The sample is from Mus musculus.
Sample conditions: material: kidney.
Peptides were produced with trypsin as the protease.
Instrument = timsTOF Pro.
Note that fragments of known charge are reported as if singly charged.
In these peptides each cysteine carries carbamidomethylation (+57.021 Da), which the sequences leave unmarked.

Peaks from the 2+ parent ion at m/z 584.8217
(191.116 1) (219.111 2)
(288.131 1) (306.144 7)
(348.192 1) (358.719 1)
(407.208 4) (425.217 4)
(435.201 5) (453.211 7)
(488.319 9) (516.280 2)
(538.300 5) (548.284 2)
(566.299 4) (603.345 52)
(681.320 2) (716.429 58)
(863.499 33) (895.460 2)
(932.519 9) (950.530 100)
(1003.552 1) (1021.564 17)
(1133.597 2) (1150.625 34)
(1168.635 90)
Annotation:
488.32: y3
603.35: y4
716.43: y5
358.72: y5++
863.50: y6
950.53: y7
1021.56: y8
219.11: b2
306.14: b3
453.21: b4
566.30: b5
681.32: b6
895.46: b7
932.52: y7-H2O
1003.55: y8-H2O
288.13: b3-H2O
435.20: b4-H2O
548.28: b5-H2O
191.12: a2
425.22: a4
538.30: a5
1168.64: parent
348.19: internal-SFI
Sequences that fit: {"FASFIDK[hydroxyisobutyryl]VR": "good"}
PTMs: hydroxyisobutyrylation on K7 | Chemical formula: C55H85N13O15 | Calculated monoisotopic mass: 1167.6288 Da | Mass error: +0.0 ppm | Intensity explained: 91% | Bond coverage: 7 of 8 | Measured neutral mass: 1167.629 Da